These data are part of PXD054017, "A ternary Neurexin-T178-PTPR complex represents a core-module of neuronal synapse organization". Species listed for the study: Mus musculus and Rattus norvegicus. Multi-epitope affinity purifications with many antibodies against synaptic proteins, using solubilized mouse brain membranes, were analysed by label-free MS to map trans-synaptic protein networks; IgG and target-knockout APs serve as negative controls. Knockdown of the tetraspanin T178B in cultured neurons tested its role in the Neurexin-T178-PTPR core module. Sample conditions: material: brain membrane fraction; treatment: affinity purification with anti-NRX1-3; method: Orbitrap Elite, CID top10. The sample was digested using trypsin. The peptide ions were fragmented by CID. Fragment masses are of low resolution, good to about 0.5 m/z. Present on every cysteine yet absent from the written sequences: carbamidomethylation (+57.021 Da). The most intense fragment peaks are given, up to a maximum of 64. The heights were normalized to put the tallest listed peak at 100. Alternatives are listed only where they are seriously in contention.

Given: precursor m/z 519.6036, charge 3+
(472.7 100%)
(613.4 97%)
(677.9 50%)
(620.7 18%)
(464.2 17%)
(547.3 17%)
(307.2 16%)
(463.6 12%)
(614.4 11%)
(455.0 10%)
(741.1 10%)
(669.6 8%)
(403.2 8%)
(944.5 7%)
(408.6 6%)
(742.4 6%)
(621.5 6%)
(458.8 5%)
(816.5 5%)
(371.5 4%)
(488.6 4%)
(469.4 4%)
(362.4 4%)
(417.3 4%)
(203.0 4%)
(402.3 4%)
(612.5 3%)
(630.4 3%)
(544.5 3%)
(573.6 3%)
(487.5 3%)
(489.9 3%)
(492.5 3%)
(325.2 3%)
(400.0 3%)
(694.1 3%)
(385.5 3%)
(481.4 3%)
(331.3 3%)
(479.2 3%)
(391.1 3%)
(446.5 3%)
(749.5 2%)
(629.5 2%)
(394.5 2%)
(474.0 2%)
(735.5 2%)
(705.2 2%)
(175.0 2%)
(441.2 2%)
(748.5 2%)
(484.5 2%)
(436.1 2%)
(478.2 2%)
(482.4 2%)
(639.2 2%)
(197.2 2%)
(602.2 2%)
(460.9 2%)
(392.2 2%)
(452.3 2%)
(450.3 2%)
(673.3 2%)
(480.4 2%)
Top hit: SDNFRPVQPLNNR
ID confidence: 0.99
Close rivals: none
Precursor error: +2.2 ppm
Intensity explained: 69%
Backbone bonds with an ion: 8 of 12
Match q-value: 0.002
Precursor neutral mass: 1555.789 Da
Cleavage: one end was not made by the enzyme
Assignments:
mz,ion
403.2,y3 +NNR
613.4,y5 +PL
307.2,y5²⁺
469.4,y8²⁺ +PVQ
547.3,y9²⁺ +R
620.7,y10²⁺ +F
677.9,y11²⁺ +N
735.5,y12²⁺ +D
203.0,b2 +SD
464.2,b4 +NF
816.5,b7 +RPV
944.5,b8 +Q
472.7,b8²⁺
669.6,y11-NH3²⁺
614.4,y5+i